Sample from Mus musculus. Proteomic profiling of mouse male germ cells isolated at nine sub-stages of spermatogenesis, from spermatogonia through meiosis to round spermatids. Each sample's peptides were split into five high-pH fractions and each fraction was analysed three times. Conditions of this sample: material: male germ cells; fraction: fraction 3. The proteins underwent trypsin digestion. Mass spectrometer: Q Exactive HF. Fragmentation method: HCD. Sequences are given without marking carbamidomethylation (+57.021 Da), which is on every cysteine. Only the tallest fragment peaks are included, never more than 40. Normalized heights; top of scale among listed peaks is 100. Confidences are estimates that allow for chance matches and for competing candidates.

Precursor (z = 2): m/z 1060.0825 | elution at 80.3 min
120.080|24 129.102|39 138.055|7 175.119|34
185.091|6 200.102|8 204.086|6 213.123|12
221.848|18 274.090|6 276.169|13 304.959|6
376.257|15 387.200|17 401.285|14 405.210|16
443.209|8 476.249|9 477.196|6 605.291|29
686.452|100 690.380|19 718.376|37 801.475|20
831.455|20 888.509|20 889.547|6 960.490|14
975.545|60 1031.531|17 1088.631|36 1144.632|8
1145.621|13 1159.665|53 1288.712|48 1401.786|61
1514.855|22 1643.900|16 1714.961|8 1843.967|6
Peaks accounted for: 120.080 (imm F), 175.119 (y1), 276.169 (b2), 387.200 (b3-H2O), 401.285 (y3), 405.210 (b3), 443.209 (internal-EAEI), 476.249 (b4), 477.196 (internal-FEAE), 605.291 (b5), 686.452 (y6), 690.380 (a6), 718.376 (b6), 801.475 (y7), 831.455 (b7), 888.509 (y8), 960.490 (b8), 975.545 (y9), 1031.531 (b9), 1088.631 (y10), 1144.632 (b10), 1159.665 (y11), 1288.712 (y12), 1401.786 (y13), 1514.855 (y14), 1643.900 (y15), 1714.961 (y16), 1843.967 (y17)
First choice: KFEAEILEAISSN(deam)SVVIIR
Conf.: secure, 99%
Mods: deamidation on N13; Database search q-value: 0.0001; Protein match: ATP-dependent RNA helicase A (Dhx9, O70133); Position in protein: 394-412; Measured neutral mass: 2118.150 Da